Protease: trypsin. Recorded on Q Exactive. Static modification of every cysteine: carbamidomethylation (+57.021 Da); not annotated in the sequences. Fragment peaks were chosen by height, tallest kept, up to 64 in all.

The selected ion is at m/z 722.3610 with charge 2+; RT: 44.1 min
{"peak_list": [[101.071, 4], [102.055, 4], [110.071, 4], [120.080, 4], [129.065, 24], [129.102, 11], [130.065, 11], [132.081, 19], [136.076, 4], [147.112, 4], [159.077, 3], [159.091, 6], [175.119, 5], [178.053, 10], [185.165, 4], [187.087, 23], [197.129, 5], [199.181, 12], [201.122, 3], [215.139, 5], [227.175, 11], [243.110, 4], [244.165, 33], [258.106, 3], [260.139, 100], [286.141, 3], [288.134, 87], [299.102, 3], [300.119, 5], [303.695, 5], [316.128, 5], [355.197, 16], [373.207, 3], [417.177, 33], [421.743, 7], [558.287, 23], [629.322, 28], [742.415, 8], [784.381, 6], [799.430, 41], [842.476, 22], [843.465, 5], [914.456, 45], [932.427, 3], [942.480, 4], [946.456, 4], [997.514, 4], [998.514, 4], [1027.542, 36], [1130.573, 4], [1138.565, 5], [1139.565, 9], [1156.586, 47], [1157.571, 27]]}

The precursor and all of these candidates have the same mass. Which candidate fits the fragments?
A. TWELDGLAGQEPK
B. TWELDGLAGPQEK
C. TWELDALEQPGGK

TWELDGLAGQEPK, listed as A. How many b and y ions match? 12 for A, 10 for B and 7 for C.

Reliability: 99%
Ion assignments: 260.14 a_2; 288.13 b_2; 1156.59 y_11; 914.46 y_9; 799.43 y_8; 1027.54 y_10; 417.18 b_3; 244.17 y_2; 629.32 y_6; 129.07 internal AG; 558.29 y_5; 355.20 y_3-H2O; 129.10 y_1-H2O; 1139.57 y_11-NH3; 742.42 y_7; 159.09 imm(W); 316.13 internal WE; 1138.57 y_11-H2O; 147.11 y_1; 101.07 imm(Q); 102.06 imm(E); 258.11 internal QE; 373.21 y_3; 286.14 internal LDG